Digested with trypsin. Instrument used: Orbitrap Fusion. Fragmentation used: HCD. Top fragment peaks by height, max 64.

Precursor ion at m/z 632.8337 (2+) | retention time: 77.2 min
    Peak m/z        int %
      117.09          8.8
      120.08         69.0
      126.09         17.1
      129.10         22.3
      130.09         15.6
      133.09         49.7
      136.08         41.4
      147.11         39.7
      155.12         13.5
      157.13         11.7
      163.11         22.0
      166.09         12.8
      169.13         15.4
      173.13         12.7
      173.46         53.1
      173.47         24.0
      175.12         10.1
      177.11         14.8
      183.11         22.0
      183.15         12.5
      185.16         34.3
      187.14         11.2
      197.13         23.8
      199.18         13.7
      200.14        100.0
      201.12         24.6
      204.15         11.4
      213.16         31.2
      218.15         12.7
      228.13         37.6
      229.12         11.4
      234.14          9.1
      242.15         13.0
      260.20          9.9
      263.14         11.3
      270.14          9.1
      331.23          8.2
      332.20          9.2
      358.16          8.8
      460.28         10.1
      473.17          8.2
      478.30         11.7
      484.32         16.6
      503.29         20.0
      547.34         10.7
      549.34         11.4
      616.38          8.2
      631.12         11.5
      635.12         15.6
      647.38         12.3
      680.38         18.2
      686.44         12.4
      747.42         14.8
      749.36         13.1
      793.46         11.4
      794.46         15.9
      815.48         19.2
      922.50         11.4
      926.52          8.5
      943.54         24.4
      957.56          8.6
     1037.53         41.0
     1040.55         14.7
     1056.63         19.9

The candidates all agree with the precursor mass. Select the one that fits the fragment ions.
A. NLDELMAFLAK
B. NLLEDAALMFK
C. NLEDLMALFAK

A; NLDELMAFLAK.

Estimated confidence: near certain, 99%
Interpreted peaks:
200.14: a2
120.08: immonium F
1037.53: y9
147.11: y1
228.13: b2
201.12: y2-NH3
129.10: y1-H2O
680.38: y6
130.09: y1-NH3
218.15: y2
478.30: y4
549.34: y5
922.50: y8
793.46: y7
332.20: AFL internal
358.16: LDE internal
331.23: y3